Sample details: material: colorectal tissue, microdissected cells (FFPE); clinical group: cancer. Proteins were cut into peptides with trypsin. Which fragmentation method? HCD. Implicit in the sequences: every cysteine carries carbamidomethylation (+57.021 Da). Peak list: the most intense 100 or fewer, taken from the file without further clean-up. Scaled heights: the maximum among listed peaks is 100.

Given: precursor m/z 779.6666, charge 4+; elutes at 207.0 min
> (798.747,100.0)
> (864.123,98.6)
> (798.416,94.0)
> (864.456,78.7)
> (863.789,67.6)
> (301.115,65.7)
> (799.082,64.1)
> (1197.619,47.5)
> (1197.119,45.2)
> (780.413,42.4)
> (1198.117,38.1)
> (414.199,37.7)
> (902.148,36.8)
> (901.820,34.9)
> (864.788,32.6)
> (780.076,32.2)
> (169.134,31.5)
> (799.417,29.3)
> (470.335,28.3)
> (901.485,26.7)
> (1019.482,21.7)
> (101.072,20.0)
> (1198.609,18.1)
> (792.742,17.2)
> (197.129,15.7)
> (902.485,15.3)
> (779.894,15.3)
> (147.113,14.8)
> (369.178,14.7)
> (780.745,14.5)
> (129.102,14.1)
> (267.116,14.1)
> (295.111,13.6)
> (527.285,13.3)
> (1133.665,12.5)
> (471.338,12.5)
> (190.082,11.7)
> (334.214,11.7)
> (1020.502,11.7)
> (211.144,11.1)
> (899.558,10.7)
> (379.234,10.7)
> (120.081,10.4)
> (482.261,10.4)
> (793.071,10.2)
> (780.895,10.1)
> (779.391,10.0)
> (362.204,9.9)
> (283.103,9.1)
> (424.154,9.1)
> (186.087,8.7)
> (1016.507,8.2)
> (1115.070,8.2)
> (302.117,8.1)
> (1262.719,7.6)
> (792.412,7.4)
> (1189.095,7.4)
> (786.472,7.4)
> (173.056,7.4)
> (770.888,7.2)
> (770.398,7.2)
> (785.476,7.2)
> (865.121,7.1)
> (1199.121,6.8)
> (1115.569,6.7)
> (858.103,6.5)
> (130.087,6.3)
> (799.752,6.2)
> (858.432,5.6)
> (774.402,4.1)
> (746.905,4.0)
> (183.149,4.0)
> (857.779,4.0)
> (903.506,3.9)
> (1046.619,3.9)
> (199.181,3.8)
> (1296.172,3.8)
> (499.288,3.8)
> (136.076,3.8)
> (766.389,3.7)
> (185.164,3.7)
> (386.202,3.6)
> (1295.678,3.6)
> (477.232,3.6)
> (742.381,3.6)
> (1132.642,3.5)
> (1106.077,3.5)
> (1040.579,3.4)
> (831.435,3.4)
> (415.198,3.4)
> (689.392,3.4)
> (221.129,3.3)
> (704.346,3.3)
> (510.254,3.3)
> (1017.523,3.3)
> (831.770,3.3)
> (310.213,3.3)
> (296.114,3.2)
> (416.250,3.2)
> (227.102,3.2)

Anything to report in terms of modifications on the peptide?
Yes, this peptide has deamidation on N20.

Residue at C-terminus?
Lysine, written K.

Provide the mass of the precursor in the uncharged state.
In daltons, 3114.637, from (m/z − 1.00728) × 4.

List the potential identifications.
DGQILPVPNVVVRDVACGAN[Deamidated]HTLVLDSQK
ID confidence: 85%
Next best: DGQILPVPN[Deamidated]VVVRDVACGANHTLVLDSQK 10%
The doubt is over which residue is modified.

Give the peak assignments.
y22+++ iso1 = 798.747, y24+++ iso1 = 864.123, y22+++ = 798.416, y24+++ iso2 = 864.456, y24+++ = 863.789, b3 = 301.115, y22+++ iso2 = 799.082, y22++ iso1 = 1197.619, y22++ = 1197.119, y22++ iso2 = 1198.117, b4 = 414.199, y25+++ iso2 = 902.148, y25+++ iso1 = 901.820, y24+++ iso3 = 864.788, internal PV-CO = 169.134, y22+++ iso3 = 799.417, y25+++ = 901.485, imm Q = 101.072, y22++ iso3 = 1198.609, internal PV = 197.129, y25+++ iso3 = 902.485, y1 = 147.113, y1-H2O = 129.102, b5 = 527.285, internal LP = 211.144, y3 = 362.204, b3-H2O = 283.103, internal GQ = 186.087, b3 iso1 = 302.117, b2 = 173.056, y1-NH3 = 130.087, internal LP-CO = 183.149, a5 = 499.288, a4 = 386.202, y4 = 477.232, b11 = 1132.642, y9 = 1040.579, y23+++ = 831.435, b4 iso1 = 415.198, y6 = 689.392, b5-NH3 = 510.254, y23+++ iso1 = 831.770, internal LPV = 310.213

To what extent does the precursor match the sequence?
The calculated m/z comes out at 779.6606, for an error of +7.7 ppm.